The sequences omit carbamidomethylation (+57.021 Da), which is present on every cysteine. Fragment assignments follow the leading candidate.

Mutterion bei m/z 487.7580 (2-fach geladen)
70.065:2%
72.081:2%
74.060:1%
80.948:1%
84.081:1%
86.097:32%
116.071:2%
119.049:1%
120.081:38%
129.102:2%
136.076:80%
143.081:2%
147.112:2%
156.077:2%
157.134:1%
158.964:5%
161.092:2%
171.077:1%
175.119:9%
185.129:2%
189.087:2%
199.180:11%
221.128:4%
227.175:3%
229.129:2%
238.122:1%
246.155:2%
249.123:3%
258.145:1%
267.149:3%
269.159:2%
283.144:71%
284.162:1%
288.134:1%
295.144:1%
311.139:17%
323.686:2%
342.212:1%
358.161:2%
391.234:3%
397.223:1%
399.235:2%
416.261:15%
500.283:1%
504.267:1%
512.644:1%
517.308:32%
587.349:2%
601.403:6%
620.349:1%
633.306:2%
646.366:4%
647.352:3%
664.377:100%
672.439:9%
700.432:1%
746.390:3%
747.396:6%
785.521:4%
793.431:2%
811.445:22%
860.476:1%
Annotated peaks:
y(1) +R 175.12
y(2) +A 246.16
y(4) +GL 416.26
y(5) +T 517.31
y(6) +F 664.38
y(7) +F 811.45
b(2) +YF 311.14
y(2)-17 229.13
y(3)-17 342.21
y(4)-17 399.24
y(5)-17 500.28
y(6)-18 646.37
y(6)-17 647.35
y(6)-18(2+) 323.69
y(7)-18 793.43
y(7)-18(2+) 397.22
a(2) 283.14
internal LA-28 157.13
internal LA 185.13
internal FT-28 221.13
internal FT 249.12
internal FF-28 267.15
internal FF 295.14
immonium T 74.06
immonium L/I 86.10
immonium F 120.08
immonium Y 136.08
Possible identities: {"YFFTGLAR": "very strong"}
PTMs: none; Chemical formula: C48H67N11O11; Mass error: -0.7 ppm; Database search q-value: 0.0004; From protein: Fe-S oxidoreductase (NCAV_0726, A0A2K5AQL7); Protein's organism: Candidatus Nitrosocaldus; Precursor neutral mass: 973.501 Da

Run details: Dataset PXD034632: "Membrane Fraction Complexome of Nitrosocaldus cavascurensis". The sample material stems from Candidatus Nitrosocaldus cavascurensis. The sample: material: cell membrane fraction; medium: freshwater medium with 1 mM ammonium chloride and 1 mM pyruvate; setting: bioreactor batch culture at 68 °C, pH 7.0; extract: n-dodecyl-beta-D-maltoside solubilized membrane proteins, blue-native PAGE gel bands. Digestion enzyme: trypsin. Instrument for these spectra: Q Exactive HF. These are deconvoluted peaks, so an ion of higher charge, the precursor included, can appear at its 1+ m/z.